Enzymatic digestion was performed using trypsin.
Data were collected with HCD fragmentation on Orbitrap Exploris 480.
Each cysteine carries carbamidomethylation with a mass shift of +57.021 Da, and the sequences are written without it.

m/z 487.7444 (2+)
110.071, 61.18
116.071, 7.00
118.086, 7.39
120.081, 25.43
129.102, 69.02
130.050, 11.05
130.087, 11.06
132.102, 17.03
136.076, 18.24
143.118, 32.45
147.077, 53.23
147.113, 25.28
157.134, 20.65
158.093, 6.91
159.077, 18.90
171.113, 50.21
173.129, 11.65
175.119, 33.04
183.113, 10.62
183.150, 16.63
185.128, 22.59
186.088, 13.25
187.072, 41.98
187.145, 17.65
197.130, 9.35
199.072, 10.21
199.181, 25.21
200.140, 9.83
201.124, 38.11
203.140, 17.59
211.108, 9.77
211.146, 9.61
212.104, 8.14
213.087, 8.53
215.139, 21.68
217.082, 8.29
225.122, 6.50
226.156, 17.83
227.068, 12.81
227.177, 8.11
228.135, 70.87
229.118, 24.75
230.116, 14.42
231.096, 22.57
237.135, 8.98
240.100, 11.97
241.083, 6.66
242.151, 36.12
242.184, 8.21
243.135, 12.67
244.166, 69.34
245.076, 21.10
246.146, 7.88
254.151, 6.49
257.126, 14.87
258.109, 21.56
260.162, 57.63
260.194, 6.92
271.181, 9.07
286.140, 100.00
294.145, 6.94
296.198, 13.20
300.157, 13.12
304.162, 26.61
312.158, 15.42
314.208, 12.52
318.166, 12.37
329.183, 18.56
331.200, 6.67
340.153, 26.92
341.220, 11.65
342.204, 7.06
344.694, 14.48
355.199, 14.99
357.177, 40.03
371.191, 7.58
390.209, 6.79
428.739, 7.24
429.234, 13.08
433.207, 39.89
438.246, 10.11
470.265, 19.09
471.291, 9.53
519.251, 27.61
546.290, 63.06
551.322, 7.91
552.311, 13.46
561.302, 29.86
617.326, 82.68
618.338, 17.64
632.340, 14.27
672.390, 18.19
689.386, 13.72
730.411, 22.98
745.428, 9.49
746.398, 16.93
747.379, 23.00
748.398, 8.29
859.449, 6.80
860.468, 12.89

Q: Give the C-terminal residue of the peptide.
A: R = arginine.

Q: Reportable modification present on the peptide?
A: No, none to report.

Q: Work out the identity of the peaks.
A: 175.119 = y1 +R | 304.162 = y2 +E | 433.207 = y3 +E | 546.290 = y4 +I | 617.326 = y5 +A | 730.411 = y6 +L | 245.076 = b2 +ED | 158.093 = y1-NH3 | 227.068 = b2-H2O | 340.153 = b3-H2O | 217.082 = a2

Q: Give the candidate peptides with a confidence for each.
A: EDLAIEER (0.99)

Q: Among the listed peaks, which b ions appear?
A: b2.

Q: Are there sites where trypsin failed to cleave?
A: No.

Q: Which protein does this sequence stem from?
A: pancreatic elastase (cela1.1, A3KPY8), residues 22 to 29 (other genes whose proteins hold it: 2).

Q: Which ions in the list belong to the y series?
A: y1, y2, y3, y4, y5 and y6.